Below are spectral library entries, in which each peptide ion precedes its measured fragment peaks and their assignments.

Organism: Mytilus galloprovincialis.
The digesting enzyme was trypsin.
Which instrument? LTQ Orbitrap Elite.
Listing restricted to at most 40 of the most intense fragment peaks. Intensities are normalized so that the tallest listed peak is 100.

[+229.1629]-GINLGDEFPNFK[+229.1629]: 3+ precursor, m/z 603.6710
	103.054 <3>
	120.081 <89> "immonium F"
	167.082 <5>
	173.056 <3> "internal-GD"
	186.153 <2>
	188.160 <3>
	203.102 <11>
	212.103 <14> "internal-PN"
	230.170 <31> "intact tag"
	245.077 <3> "internal-DE"
	253.255 <40>
	255.249 <22>
	255.261 <27>
	257.255 <17>
	259.274 <42>
	287.192 <17> "b1"
	367.208 <6>
	372.281 <15> "a2"
	376.276 <40> "y1"
	400.276 <17> "b2"
	417.303 <2>
	486.323 <6> "a3"
	514.319 <67> "b3"
	523.344 <35> "y2"
	599.408 <15> "a4"
	620.361 <16> "y3-NH3"
	627.403 <18> "b4"
	637.386 <47> "y3"
	648.356 <6>
	684.424 <12> "b5"
	701.451 <3>
	727.469 <9>
	734.441 <59> "y4"
	782.427 <5> "b6-NH3"
	799.451 <100> "b6"
	900.499 <26> "a7"
	928.493 <35> "b7"
	992.880 <2>
	1047.566 <6> "a8"
	1075.562 <15> "b8"
ID confidence: 99%

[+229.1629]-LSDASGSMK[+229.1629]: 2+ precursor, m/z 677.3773
	173.150 <4>
	186.153 <6>
	188.159 <5>
	229.166 <3>
	230.170 <68> "intact tag"
	251.247 <84>
	255.249 <23>
	255.261 <100>
	257.255 <21>
	259.262 <20>
	259.274 <91>
	315.259 <15> "a1"
	343.254 <12> "b1"
	349.305 <3>
	376.275 <11> "y1"
	430.285 <5> "b2"
	473.327 <3>
	507.316 <6> "y2"
	545.313 <27> "b3"
	594.348 <5> "y3"
	616.351 <6> "b4"
	651.371 <8> "y4"
	703.381 <6> "b5"
	738.400 <9> "y5"
	760.402 <6> "b6"
	809.439 <13> "y6"
	819.441 <5> "a7"
	847.434 <9> "b7"
	924.466 <4> "y7"
	950.477 <3> "a8"
	978.475 <3> "b8"
	996.485 <4>
	1011.495 <11> "y8"
	1124.579 <5>
	1178.596 <3>
	1181.612 <3>
	1195.614 <4>
	1196.614 <17>
	1199.625 <19>
	1353.743 <9> "parent"
ID confidence: 99%

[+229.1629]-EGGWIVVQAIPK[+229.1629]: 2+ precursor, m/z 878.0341
	100.720 <8>
	174.344 <8>
	201.817 <9>
	230.170 <50> "intact tag"
	235.171 <10>
	251.247 <69>
	253.254 <28>
	255.261 <78>
	256.178 <9>
	257.255 <27>
	259.274 <87>
	345.816 <9>
	359.212 <17> "b1"
	423.867 <8>
	460.167 <9>
	473.255 <18> "b3"
	473.327 <100> "y2"
	528.868 <9>
	533.872 <10>
	631.337 <25> "a4"
	659.334 <73> "b4"
	700.630 <12>
	702.314 <10>
	744.422 <10> "a5"
	772.419 <42> "b5"
	871.488 <66> "b6"
	894.129 <10>
	956.312 <12>
	970.557 <36> "b7"
	992.596 <10>
	1016.680 <11>
	1080.602 <12> "b8-H2O"
	1098.610 <20> "b8"
	1113.621 <11>
	1180.314 <11>
	1256.819 <13>
	1433.142 <14>
	1523.284 <14>
	1654.024 <14>
	1722.865 <14>
ID confidence: 99%

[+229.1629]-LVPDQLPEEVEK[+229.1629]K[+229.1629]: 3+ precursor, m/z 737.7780
	101.071 <6> "immonium Q"
	110.071 <17>
	213.087 <11>
	230.170 <69> "intact tag"
	239.154 <6>
	244.094 <7>
	251.248 <87>
	253.254 <68>
	255.248 <40>
	255.261 <100>
	257.255 <28>
	259.109 <5>
	259.262 <14>
	315.259 <19> "a1"
	341.145 <22> "internal-PDQ"
	343.254 <63> "b1"
	376.275 <16> "y1"
	392.170 <5>
	414.328 <8> "a2"
	442.322 <37> "b2"
	604.370 <8>
	654.401 <24> "b4"
	717.343 <5>
	721.895 <5>
	754.463 <6> "a5"
	782.463 <22> "b5"
	815.453 <5>
	862.577 <5> "y3"
	878.368 <5>
	895.546 <7> "b6"
	1159.664 <6>
	1160.656 <7>
	1162.669 <10>
	1316.789 <48> "y7"
	1324.692 <5>
	1343.574 <5>
	1613.870 <18>
	1660.088 <6>
	1862.729 <6>
	1902.104 <5>
ID confidence: 99%

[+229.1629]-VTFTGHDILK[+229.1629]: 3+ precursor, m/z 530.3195
	110.071 <49> "immonium H"
	120.080 <9> "immonium F"
	167.093 <4>
	230.170 <38> "intact tag"
	248.180 <6>
	253.092 <6>
	253.253 <72>
	255.248 <19>
	255.260 <100>
	257.255 <14>
	259.261 <11>
	259.274 <36>
	301.242 <4> "a1"
	329.238 <7> "b1"
	376.275 <29> "y1"
	430.285 <15> "b2"
	433.296 <7>
	489.358 <16> "y2"
	577.352 <10> "b3"
	602.441 <6> "y3"
	650.404 <3> "a4"
	678.402 <9> "b4"
	691.395 <3>
	717.408 <4> "b5-H2O"
	717.460 <8> "y4"
	735.424 <23> "b5"
	1061.042 <3>
	1185.959 <3>
	1229.902 <3>
	1238.058 <3>
	1246.161 <3>
	1249.059 <3>
	1278.829 <4>
	1386.355 <3>
	1399.979 <3>
	1422.614 <3>
	1462.169 <3>
	1515.381 <3>
	1518.080 <3>
	1568.369 <3>
ID confidence: 99%